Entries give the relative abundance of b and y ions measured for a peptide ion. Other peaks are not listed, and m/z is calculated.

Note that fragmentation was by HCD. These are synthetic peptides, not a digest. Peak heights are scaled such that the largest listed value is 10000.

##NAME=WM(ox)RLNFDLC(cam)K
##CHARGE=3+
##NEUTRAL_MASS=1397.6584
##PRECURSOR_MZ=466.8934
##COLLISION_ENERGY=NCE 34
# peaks
* 147.113 -> 4580 [y(1)];
* 245.615 -> 89 [b(3)++];
* 302.157 -> 189 [b(4)++];
* 307.143 -> 10000 [y(2)];
* 334.122 -> 168 [b(2)];
* 341.665 -> 195 [y(5)++];
* 359.179 -> 205 [b(5)++];
* 420.228 -> 5415 [y(3)];
* 490.223 -> 1356 [b(3)];
* 490.226 -> 1356 [b(7)++];
* 533.279 -> 1716 [y(8)++];
* 535.254 -> 3105 [y(4)];
* 603.307 -> 980 [b(4)];
* 606.797 -> 6450 [y(9)++];
* 682.323 -> 1898 [y(5)];
* 717.350 -> 604 [b(5)];
* 796.366 -> 606 [y(6)];
* 909.450 -> 464 [y(7)];
* 979.445 -> 551 [b(7)];
* 1092.530 -> 65 [b(8)]
$$$$

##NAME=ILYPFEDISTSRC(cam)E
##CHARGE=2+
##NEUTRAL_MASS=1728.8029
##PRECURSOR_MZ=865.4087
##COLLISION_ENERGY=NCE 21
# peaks
* 148.060 -> 5 [y(1)];
* 227.175 -> 3699 [b(2)];
* 308.091 -> 494 [y(2)];
* 390.239 -> 2382 [b(3)];
* 464.192 -> 226 [y(3)];
* 487.292 -> 87 [b(4)];
* 551.224 -> 351 [y(4)];
* 622.267 -> 48 [y(10)++];
* 634.360 -> 111 [b(5)];
* 652.272 -> 453 [y(5)];
* 670.793 -> 10000 [y(11)++];
* 711.867 -> 80 [b(12)++];
* 739.304 -> 1049 [y(6)];
* 752.325 -> 9722 [y(12)++];
* 763.403 -> 309 [b(6)];
* 791.882 -> 310 [b(13)++];
* 808.867 -> 275 [y(13)++];
* 852.388 -> 376 [y(7)];
* 878.429 -> 214 [b(7)];
* 967.415 -> 504 [y(8)];
* 991.513 -> 303 [b(8)];
* 1078.546 -> 77 [b(9)];
* 1096.458 -> 291 [y(9)];
* 1179.593 -> 44 [b(10)];
* 1243.526 -> 209 [y(10)];
* 1266.625 -> 30 [b(11)];
* 1340.579 -> 4014 [y(11)];
* 1422.726 -> 201 [b(12)];
* 1503.642 -> 746 [y(12)];
* 1616.726 -> 24 [y(13)]
$$$$

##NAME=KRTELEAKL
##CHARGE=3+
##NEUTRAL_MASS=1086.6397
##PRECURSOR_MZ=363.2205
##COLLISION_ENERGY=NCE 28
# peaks
* 132.102 -> 10000 [y(1)];
* 260.197 -> 4689 [y(2)];
* 314.692 -> 1141 [b(5)++];
* 331.234 -> 3991 [y(3)];
* 379.214 -> 1672 [b(6)++];
* 414.732 -> 1942 [b(7)++];
* 460.277 -> 6053 [y(4)];
* 478.780 -> 1621 [b(8)++];
* 480.280 -> 3064 [y(8)++];
* 515.294 -> 2873 [b(4)];
* 573.361 -> 1399 [y(5)];
* 628.378 -> 1056 [b(5)];
* 757.420 -> 5364 [b(6)];
* 828.457 -> 4380 [b(7)]
$$$$